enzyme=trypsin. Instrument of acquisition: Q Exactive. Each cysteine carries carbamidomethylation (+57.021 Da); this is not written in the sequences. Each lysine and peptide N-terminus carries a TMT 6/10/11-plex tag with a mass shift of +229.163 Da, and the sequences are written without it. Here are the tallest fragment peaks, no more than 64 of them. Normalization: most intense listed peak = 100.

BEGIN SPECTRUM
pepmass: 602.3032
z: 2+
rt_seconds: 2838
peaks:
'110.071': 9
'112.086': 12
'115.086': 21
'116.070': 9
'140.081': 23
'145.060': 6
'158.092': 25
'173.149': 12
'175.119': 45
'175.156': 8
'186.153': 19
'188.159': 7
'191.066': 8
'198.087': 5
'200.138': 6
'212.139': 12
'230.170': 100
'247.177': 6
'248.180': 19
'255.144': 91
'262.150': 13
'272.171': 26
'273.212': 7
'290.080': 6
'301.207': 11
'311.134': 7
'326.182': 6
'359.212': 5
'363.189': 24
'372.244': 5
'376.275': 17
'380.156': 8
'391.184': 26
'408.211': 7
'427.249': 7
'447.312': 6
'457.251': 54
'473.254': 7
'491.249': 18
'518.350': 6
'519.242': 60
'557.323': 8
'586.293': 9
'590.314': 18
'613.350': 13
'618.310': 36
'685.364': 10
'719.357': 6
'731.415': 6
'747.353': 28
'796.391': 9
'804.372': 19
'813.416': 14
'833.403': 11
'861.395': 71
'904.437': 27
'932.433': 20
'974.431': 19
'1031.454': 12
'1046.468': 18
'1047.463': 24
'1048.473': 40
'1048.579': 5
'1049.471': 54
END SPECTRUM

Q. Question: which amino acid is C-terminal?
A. Arginine (R)

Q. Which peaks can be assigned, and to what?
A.
mz,ion
175.119,y1
272.171,y2
457.251,y5
586.293,y6
685.364,y7
519.242,b2
618.310,b3
747.353,b4
804.372,b5
861.395,b6
932.433,b7
158.092,y1-NH3
255.144,y2-NH3
326.182,y3-NH3
796.391,y8-H2O
491.249,a2
590.314,a3
719.357,a4
833.403,a6
904.437,a7
112.086,imm. R-NH3
230.170,cleaved tag

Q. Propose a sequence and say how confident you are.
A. CQ(deam)VEGGAPR, confident, 99%

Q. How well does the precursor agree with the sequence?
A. Computed m/z 602.3031, giving +0.2 ppm error.

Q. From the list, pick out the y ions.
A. y1, y2, y5, y6 and y7.

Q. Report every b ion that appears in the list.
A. b2, b3, b4, b5, b6 and b7.

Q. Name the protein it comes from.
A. Intercellular adhesion molecule 1 (ICAM1, P05362), residues 135 to 143.